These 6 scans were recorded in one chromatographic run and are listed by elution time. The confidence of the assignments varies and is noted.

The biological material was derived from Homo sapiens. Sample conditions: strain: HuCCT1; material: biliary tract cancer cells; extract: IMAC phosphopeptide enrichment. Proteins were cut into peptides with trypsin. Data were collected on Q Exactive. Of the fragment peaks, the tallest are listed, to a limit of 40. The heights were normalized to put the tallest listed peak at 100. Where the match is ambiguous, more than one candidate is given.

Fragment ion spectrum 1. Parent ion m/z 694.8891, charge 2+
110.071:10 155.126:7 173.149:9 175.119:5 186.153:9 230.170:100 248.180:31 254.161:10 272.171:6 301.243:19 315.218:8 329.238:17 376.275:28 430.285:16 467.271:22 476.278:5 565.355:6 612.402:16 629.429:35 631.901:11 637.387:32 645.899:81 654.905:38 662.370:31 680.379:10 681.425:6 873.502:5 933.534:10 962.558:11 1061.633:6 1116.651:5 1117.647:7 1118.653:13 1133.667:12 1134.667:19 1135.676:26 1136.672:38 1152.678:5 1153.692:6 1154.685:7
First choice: (tmt)-VTYS(ph)PRK(tmt) (prob. 95%)
Fragment annotation:
110.071 10 unknown
155.126 7 unknown
173.149 9 unknown
175.119 5 unknown
186.153 9 unknown
230.170 100 tag ion
248.180 31 unknown
254.161 10 unknown
272.171 6 unknown
301.243 19 a1
315.218 8 unknown
329.238 17 b1
376.275 28 y1
430.285 16 b2
467.271 22 unknown
476.278 5 unknown
565.355 6 a3
612.402 16 y3-17
629.429 35 y3
631.901 11 unknown
637.387 32 unknown
645.899 81 prec-98(2+)
654.905 38 unknown
662.370 31 b4-98
680.379 10 unknown
681.425 6 unknown
873.502 5 unknown
933.534 10 unknown
962.558 11 y6-98
1061.633 6 unknown
1116.651 5 unknown
1117.647 7 unknown
1118.653 13 unknown
1133.667 12 unknown
1134.667 19 unknown
1135.676 26 unknown
1136.672 38 unknown
1152.678 5 unknown
1153.692 6 unknown
1154.685 7 unknown

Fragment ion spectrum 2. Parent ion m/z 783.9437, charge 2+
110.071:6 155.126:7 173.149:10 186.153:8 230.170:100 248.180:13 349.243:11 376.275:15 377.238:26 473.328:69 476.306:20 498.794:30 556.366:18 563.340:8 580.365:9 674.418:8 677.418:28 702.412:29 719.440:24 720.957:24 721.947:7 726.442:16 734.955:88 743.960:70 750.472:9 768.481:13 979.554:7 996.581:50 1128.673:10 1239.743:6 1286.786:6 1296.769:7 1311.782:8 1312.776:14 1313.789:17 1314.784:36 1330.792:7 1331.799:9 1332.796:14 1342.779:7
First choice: (tmt)-FVSRPPT(ph)PK(tmt) (prob. 99%)
Fragment annotation:
110.071 6 unknown
155.126 7 unknown
173.149 10 unknown
186.153 8 unknown
230.170 100 tag ion
248.180 13 unknown
349.243 11 a1
376.275 15 y1
377.238 26 b1
473.328 69 y2
476.306 20 b2
498.794 30 b7-98(2+)
556.366 18 y3-98
563.340 8 b3
580.365 9 unknown
674.418 8 unknown
677.418 28 unknown
702.412 29 b4-17
719.440 24 b4
720.957 24 unknown
721.947 7 unknown
726.442 16 unknown
734.955 88 prec-98(2+)
743.960 70 unknown
750.472 9 y5-98
768.481 13 unknown
979.554 7 unknown
996.581 50 b7-98
1128.673 10 unknown
1239.743 6 unknown
1286.786 6 unknown
1296.769 7 unknown
1311.782 8 unknown
1312.776 14 unknown
1313.789 17 unknown
1314.784 36 unknown
1330.792 7 unknown
1331.799 9 unknown
1332.796 14 unknown
1342.779 7 unknown

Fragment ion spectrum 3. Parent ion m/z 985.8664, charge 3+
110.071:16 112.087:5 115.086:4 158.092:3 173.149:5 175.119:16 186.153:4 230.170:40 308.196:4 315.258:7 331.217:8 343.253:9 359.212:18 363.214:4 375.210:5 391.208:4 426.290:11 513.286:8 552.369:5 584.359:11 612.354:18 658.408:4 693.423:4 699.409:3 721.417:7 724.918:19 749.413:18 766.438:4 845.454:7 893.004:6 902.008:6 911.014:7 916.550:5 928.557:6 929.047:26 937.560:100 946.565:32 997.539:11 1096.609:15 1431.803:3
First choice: (tmt)-EPGVHPPIPPK(tmt)PSS(ph)PVSSPNQLR (prob. 70%) or (tmt)-EPGVHPPIPPK(tmt)PS(ph)SPVSSPNQLR (prob. 15%)
Fragment annotation for the first candidate:
110.071 16 imm H
112.087 5 imm R-17
115.086 4 unknown
158.092 3 y1-17
173.149 5 unknown
175.119 16 y1
186.153 4 unknown
230.170 40 tag ion
308.196 4 int PPI
315.258 7 unknown
331.217 8 a1
343.253 9 unknown
359.212 18 b1
363.214 4 unknown
375.210 5 b5(2+)
391.208 4 int PGVH
426.290 11 unknown
513.286 8 b3
552.369 5 int PPK(tmt)
584.359 11 a4
612.354 18 b4
658.408 4 unknown
693.423 4 unknown
699.409 3 unknown
721.417 7 a5
724.918 19 unknown
749.413 18 b5
766.438 4 unknown
845.454 7 unknown
893.004 6 unknown
902.008 6 unknown
911.014 7 unknown
916.550 5 unknown
928.557 6 unknown
929.047 26 unknown
937.560 100 unknown
946.565 32 unknown
997.539 11 y9
1096.609 15 unknown
1431.803 3 unknown

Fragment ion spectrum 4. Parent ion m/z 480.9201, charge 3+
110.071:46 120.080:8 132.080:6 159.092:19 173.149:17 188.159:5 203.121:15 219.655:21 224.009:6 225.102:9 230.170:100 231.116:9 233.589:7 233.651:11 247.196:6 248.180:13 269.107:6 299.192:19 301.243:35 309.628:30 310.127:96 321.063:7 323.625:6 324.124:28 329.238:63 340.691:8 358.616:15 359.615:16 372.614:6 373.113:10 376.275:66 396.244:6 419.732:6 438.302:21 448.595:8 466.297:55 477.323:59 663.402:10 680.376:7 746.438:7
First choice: (tmt)-VHMT(ph)WTK(tmt) (prob. 99%)
Fragment annotation:
110.071 46 imm H
120.080 8 unknown
132.080 6 unknown
159.092 19 imm W
173.149 17 unknown
188.159 5 unknown
203.121 15 unknown
219.655 21 unknown
224.009 6 unknown
225.102 9 unknown
230.170 100 tag ion
231.116 9 unknown
233.589 7 unknown
233.651 11 b2(2+)
247.196 6 unknown
248.180 13 unknown
269.107 6 int HM
299.192 19 unknown
301.243 35 a1
309.628 30 unknown
310.127 96 unknown
321.063 7 unknown
323.625 6 unknown
324.124 28 unknown
329.238 63 b1
340.691 8 b4-98(2+)
358.616 15 unknown
359.615 16 unknown
372.614 6 unknown
373.113 10 unknown
376.275 66 y1
396.244 6 unknown
419.732 6 unknown
438.302 21 a2
448.595 8 unknown
466.297 55 b2
477.323 59 y2
663.402 10 y3
680.376 7 b4-98
746.438 7 y4-98

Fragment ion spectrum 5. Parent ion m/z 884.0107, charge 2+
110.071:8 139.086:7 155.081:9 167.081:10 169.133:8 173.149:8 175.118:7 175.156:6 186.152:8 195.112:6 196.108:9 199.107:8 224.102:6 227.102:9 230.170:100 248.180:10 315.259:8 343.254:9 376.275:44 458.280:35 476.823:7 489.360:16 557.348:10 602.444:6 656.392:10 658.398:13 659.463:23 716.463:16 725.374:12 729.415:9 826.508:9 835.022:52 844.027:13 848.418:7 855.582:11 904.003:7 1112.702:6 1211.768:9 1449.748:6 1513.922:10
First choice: (tmt)-LDVTILS(ph)PSRK(tmt) (prob. 99%)
Fragment annotation:
110.071 8 unknown
139.086 7 unknown
155.081 9 unknown
167.081 10 unknown
169.133 8 unknown
173.149 8 unknown
175.118 7 unknown
175.156 6 unknown
186.152 8 unknown
195.112 6 unknown
196.108 9 unknown
199.107 8 unknown
224.102 6 unknown
227.102 9 unknown
230.170 100 tag ion
248.180 10 unknown
315.259 8 a1
343.254 9 b1
376.275 44 y1
458.280 35 b2
476.823 7 unknown
489.360 16 unknown
557.348 10 b3
602.444 6 unknown
656.392 10 unknown
658.398 13 b4
659.463 23 unknown
716.463 16 y4
725.374 12 unknown
729.415 9 unknown
826.508 9 unknown
835.022 52 prec-98(2+)
844.027 13 unknown
848.418 7 unknown
855.582 11 unknown
904.003 7 unknown
1112.702 6 y8-98
1211.768 9 y9-98
1449.748 6 unknown
1513.922 10 unknown

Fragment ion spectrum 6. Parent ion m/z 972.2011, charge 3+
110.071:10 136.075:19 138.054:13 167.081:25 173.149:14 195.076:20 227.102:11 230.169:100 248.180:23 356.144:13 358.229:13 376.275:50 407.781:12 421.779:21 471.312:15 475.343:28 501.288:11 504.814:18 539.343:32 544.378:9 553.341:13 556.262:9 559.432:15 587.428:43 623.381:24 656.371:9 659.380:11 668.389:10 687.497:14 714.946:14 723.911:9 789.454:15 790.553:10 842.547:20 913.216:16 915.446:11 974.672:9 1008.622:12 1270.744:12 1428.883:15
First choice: (tmt)-K(tmt)PSAPS(ph)PPDQTPEEDLVIVK(tmt) (prob. 90%)
Fragment annotation:
110.071 10 unknown
136.075 19 unknown
138.054 13 unknown
167.081 25 unknown
173.149 14 unknown
195.076 20 unknown
227.102 11 unknown
230.169 100 tag ion
248.180 23 unknown
356.144 13 int PEE
358.229 13 unknown
376.275 50 y1
407.781 12 unknown
421.779 21 b4(2+)
471.312 15 unknown
475.343 28 y2
501.288 11 unknown
504.814 18 b6-98(2+)
539.343 32 unknown
544.378 9 unknown
553.341 13 b7-98(2+)
556.262 9 unknown
559.432 15 a1
587.428 43 b1
623.381 24 unknown
656.371 9 unknown
659.380 11 b9-98(2+)
668.389 10 unknown
687.497 14 y4
714.946 14 unknown
723.911 9 unknown
789.454 15 unknown
790.553 10 unknown
842.547 20 b4
913.216 16 unknown
915.446 11 unknown
974.672 9 unknown
1008.622 12 b6-98
1270.744 12 y9
1428.883 15 unknown